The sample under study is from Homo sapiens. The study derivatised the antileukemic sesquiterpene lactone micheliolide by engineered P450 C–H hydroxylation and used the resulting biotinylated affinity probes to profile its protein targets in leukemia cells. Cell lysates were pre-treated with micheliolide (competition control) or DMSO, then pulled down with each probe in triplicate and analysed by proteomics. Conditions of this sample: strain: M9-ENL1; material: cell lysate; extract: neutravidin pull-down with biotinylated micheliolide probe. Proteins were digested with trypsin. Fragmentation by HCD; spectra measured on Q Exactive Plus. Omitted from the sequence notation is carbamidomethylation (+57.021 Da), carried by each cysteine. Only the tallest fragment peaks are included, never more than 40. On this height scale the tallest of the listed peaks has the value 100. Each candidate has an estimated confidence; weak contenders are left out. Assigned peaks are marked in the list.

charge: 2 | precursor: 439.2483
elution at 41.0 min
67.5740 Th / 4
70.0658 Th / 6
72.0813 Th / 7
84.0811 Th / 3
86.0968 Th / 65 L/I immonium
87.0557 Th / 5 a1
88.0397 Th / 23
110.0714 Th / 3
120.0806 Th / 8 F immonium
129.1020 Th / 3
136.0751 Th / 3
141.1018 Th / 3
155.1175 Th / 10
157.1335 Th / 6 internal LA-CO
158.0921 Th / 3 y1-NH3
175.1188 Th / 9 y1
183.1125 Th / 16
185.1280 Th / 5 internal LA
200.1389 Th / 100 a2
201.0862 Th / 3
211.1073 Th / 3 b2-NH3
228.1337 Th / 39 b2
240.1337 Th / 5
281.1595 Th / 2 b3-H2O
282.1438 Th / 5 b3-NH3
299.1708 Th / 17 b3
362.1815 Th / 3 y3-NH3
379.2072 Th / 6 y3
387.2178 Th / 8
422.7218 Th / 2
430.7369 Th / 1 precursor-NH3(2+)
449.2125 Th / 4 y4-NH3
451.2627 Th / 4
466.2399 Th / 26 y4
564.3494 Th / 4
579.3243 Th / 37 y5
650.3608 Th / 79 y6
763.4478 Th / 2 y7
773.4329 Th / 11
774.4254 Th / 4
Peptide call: NLALSGFR (confidence 0.99)
Modified residues: none; Molecular formula: C39H64N12O11; Calculated mass: 876.4818 Da; Precursor error: +0.3 ppm; Bond coverage: 6 of 7; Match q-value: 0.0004; Protein: NEDD8-activating enzyme E1 catalytic subunit (UBA3, Q8TBC4); Location: 87-94; Measured neutral mass: 876.482 Da; Stretches of unproven order: G6-F7